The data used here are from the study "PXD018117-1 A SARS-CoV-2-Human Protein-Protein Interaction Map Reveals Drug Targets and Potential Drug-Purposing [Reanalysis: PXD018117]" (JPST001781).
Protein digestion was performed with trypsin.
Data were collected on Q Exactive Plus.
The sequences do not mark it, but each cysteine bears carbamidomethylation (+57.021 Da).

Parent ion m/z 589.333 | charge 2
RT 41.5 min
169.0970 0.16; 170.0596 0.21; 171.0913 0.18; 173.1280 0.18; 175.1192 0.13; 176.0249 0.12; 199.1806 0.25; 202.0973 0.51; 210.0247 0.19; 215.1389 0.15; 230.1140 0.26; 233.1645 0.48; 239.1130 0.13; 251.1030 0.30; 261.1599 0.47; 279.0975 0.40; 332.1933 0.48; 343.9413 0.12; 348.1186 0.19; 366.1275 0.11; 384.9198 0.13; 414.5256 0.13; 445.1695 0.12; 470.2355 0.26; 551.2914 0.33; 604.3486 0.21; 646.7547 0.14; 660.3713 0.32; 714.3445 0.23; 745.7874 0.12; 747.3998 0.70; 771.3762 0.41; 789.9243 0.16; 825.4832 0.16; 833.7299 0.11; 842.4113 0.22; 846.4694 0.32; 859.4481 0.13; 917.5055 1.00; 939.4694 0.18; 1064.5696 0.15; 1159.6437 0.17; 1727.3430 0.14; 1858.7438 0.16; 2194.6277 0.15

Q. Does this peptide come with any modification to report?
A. No modification to report.

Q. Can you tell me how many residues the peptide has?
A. Number of residues: 11.

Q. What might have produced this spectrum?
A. IFAVSGLISDR - confident, 99%

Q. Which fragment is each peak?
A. y1 at 175.1192, a2 at 233.1645, b2 at 261.1599, b3 at 332.1933, y6 at 660.3713, y7 at 747.3998, y8 at 846.4694, y9 at 917.5055, y10 at 1064.5696

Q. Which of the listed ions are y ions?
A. y1, y6, y7, y8, y9 and y10.

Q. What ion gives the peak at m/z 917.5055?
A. For m/z 917.5055, the assignment is y9: the last 9 residues (AVSGLISDR), charge 1+.

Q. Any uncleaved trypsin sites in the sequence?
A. None were missed.

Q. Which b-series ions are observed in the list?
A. b2 and b3.